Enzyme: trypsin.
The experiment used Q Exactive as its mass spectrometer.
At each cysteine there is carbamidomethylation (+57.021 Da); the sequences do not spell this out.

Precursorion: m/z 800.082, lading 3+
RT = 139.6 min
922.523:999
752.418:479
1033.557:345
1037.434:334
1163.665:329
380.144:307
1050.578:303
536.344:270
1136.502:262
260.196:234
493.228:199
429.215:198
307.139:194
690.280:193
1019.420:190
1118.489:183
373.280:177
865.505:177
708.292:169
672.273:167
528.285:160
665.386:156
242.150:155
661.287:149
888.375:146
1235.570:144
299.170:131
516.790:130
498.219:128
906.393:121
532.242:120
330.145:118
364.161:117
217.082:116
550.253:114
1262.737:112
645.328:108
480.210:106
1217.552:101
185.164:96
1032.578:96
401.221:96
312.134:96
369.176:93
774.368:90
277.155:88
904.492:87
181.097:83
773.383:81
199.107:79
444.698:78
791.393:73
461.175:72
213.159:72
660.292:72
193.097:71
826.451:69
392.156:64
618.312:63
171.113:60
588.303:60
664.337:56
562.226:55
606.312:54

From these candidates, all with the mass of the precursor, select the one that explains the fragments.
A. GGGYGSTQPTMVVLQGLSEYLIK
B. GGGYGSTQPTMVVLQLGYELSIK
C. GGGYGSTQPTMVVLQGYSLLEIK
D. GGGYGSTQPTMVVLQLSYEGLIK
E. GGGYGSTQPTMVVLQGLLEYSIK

Candidate A: GGGYGSTQPTMVVLQGLSEYLIK.

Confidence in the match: 99%
Peaks accounted for: 171.113 = int. GL, 181.097 = int. PT-H2O, 185.164 = int. VL-CO, 199.107 = int. PT, 213.159 = int. VL, 217.082 = int. SE, 242.150 = int. LQ, 260.196 = y2, 277.155 = int. YL, 299.170 = int. LQG, 330.145 = int. PTM, 364.161 = a5, 373.280 = y3, 380.144 = int. SEY, 392.156 = b5, 429.215 = int. PTMV, 461.175 = b6-H2O, 493.228 = int. LSEY, 516.790 = y9-H2O++, 528.285 = int. PTMVV, 536.344 = y4, 562.226 = b7-H2O, 665.386 = y5, 690.280 = b8-H2O, 708.292 = b8, 752.418 = y6, 865.505 = y7, 888.375 = b10-H2O, 906.393 = b10, 922.523 = y8, 1019.420 = b11-H2O, 1032.578 = y9-H2O, 1033.557 = y9-NH3, 1037.434 = b11, 1050.578 = y9, 1118.489 = b12-H2O, 1136.502 = b12, 1163.665 = y10, 1217.552 = b13-H2O, 1235.570 = b13, 1262.737 = y11